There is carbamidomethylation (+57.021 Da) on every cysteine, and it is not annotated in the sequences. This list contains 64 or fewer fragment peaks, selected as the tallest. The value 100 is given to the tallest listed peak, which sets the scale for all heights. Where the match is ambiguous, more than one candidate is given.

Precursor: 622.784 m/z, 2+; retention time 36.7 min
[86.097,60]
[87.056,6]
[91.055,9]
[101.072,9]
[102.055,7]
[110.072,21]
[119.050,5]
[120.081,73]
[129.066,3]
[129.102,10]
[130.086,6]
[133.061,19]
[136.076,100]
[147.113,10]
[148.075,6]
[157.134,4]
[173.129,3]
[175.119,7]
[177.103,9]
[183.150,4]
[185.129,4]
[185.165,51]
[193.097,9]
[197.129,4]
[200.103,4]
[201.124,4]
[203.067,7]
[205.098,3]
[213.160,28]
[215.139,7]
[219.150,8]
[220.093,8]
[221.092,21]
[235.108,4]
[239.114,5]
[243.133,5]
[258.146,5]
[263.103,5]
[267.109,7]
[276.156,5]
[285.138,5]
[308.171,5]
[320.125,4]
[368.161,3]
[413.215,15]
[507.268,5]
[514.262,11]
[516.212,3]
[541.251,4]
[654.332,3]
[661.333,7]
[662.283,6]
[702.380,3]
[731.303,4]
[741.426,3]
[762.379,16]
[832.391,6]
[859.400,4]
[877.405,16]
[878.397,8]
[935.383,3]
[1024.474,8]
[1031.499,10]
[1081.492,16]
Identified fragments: 102.06 immonium E, 110.07 immonium H, 120.08 immonium F, 129.10 y1-H2O, 130.09 y1-NH3, 136.08 immonium Y, 147.11 y1, 177.10 internal GF-CO, 193.10 a2, 205.10 internal GF, 221.09 b2, 235.11 internal FD-CO, 239.11 internal TH, 258.15 y2-H2O, 263.10 internal FD, 267.11 internal HE, 276.16 y2, 320.13 internal GFD, 368.16 b3, 413.22 y3, 514.26 y4, 541.25 y9 2+, 661.33 y5, 731.30 b6, 762.38 y6, 859.40 y7-H2O, 877.41 y7, 1024.47 y8, 1081.49 y9
Best match: YGFDTFTHEK
Chance of being right: 99%
Also possible: -
Modifications: none; Monoisotopic mass: 1243.5510 Da; Matched intensity: 55%; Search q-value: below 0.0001; Residues the ladder does not order: none

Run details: Digestion was done with trypsin. Fragmentation | HCD.